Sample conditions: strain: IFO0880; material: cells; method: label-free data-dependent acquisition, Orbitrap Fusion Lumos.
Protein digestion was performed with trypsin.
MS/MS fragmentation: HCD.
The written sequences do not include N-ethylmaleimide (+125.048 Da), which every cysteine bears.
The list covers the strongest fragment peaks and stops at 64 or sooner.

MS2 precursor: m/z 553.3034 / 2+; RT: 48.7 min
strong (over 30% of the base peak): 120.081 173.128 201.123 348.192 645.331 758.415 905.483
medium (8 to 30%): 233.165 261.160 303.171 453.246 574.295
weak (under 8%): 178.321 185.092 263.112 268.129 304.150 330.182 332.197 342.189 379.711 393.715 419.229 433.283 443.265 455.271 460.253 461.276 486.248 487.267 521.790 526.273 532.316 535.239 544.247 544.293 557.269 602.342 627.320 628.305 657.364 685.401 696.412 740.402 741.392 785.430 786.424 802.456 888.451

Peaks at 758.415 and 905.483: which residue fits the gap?
The difference is 147.068, which corresponds to phenylalanine (F), residue mass 147.068.

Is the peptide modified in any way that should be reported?
No, there is none to report.

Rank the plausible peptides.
{"SLFLANRPST": "firm, 99%"}

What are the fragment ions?
y6 at 645.33, y8 at 905.48, y7 at 758.42, a2 at 173.13, b3 at 348.19, F immonium at 120.08, b2 at 201.12, y5 at 574.30, internal-LF-CO at 233.17, internal-LF at 261.16, y8^2 at 453.25, b7 at 802.46, y3 at 304.15, y4 at 460.25, b4 at 461.28, internal-ANR at 342.19, y6-NH3 at 628.31, y7^2 at 379.71, internal-FLA at 332.20, precursor-H2O^2 at 544.29, y8-NH3 at 888.45, internal-PS at 185.09, b3-H2O at 330.18, a4 at 433.28, b5 at 532.32, y7-NH3 at 741.39, internal-LANR at 455.27, b4-H2O at 443.27, b7-NH3 at 785.43, y5-NH3 at 557.27, y7-H2O at 740.40, y6-H2O at 627.32

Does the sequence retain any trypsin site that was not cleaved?
Zero missed sites.

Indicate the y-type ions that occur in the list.
y3, y4, y5, y6, y7 and y8.